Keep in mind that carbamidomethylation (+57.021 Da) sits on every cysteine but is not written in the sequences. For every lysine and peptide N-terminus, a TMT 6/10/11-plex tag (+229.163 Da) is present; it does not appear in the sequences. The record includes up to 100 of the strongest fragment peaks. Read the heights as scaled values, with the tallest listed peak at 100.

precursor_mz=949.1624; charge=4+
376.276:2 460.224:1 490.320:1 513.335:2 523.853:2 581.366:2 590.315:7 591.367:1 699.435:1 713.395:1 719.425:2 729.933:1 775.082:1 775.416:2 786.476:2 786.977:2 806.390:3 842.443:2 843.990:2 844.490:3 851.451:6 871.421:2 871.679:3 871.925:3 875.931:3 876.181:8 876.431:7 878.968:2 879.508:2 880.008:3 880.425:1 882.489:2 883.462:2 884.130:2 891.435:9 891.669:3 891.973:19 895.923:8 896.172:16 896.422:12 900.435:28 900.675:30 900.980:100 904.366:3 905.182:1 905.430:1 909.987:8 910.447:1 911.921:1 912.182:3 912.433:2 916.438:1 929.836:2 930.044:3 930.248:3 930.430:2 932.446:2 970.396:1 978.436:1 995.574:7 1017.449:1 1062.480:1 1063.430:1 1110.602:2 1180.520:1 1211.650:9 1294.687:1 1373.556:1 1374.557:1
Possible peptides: none found
Observed mass: 3792.620 Da

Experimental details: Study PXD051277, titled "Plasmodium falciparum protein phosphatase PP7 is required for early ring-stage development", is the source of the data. The sample derives from Plasmodium falciparum 3D7. The digesting enzyme was trypsin. MS/MS on Orbitrap Eclipse, fragmentation by CID.